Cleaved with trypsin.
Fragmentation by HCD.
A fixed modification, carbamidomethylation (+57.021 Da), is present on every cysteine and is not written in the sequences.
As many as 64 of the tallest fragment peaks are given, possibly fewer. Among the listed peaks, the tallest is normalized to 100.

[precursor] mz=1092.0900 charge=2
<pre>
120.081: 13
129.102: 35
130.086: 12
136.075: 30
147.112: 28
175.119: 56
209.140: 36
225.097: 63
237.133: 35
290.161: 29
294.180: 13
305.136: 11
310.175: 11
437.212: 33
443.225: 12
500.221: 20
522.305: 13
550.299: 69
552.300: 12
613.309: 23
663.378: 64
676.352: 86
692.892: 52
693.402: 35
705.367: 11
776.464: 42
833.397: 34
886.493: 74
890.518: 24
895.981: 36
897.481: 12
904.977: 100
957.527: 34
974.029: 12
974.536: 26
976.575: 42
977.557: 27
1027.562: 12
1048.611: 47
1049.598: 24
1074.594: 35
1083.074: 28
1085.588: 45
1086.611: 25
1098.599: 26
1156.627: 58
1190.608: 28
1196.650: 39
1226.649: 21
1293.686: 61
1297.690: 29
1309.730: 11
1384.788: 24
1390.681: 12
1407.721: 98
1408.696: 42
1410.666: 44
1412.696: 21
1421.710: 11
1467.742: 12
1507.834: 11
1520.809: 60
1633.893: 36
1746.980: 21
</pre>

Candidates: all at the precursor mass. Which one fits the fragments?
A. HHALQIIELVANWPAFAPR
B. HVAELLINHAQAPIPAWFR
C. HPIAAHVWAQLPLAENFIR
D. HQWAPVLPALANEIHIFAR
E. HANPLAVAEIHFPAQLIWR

B
Counting the matched b and y ions gives 1 for A, 23 for B, 1 for C, 2 for D and 1 for E.

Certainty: 99%
Fragment matches: 1407.72 is y12; 676.35 is y5; 886.49 is y7; 550.30 is b5; 663.38 is b6; 1293.69 is y11; 1520.81 is y13; 1156.63 is y10; 175.12 is y1; 1085.59 is y9; 776.46 is b7; 209.14 is a2; 1633.89 is y14; 237.13 is b2; 957.53 is y8; 437.21 is b4; 1297.69 is b12; 290.16 is b3-H2O; 1083.07 is parent-H2O++; 974.54 is y17++ isotope; 1098.60 is b10; 890.52 is b8; 1226.65 is b11; 1746.98 is y15; 120.08 is imm(F); 522.31 is a5; 1390.68 is y12-NH3; 974.03 is y17++; 1027.56 is b9; 1507.83 is b14